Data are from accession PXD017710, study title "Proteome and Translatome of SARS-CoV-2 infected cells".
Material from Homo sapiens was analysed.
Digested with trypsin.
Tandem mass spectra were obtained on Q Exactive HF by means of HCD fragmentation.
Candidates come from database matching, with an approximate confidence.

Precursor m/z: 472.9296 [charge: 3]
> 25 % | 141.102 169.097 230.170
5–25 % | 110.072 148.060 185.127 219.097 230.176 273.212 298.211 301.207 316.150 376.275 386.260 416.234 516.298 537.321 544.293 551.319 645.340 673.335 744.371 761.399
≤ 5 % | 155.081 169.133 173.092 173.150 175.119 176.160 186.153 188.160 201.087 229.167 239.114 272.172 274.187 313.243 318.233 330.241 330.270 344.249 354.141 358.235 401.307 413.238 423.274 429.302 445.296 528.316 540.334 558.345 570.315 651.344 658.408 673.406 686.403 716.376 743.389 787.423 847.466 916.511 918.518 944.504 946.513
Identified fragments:
  148.060 y1 +E
  219.097 y2 +A
  316.150 y3 +P
  673.406 y4 +K(+229.16)
  301.207 b1 +(+229.16)-A
  416.234 b2 +D
  544.293 b4 +GA
  673.335 b5 +E
  744.371 b6 +A
  551.319 b7++ +K(+229.16)
  201.087 y2-H2O
  273.212 a1
  516.298 a4
  645.340 a5
  716.376 a6
  540.334 int. EAK(+229.16)-H2O
  558.345 int. EAK(+229.16)
  230.170 whole tag
Suggested sequence: (+229.16)-ADGAEAK(+229.16)PAE (confident)
Modified residues: a TMT 6/10/11-plex tag on the N-terminus and a TMT 6/10/11-plex tag on K7
Chemical formula: C55[13C]8H103N13[15N]2O21
Theoretical neutral mass: 1415.7662 Da
Error: +0.5 ppm
Explained intensity: 55%
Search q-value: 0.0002
Protein: Myosin-9 (MYH9, P35579)
Location: 1951-1960
Protein's organism: Homo sapiens
Neutral mass: 1415.767 Da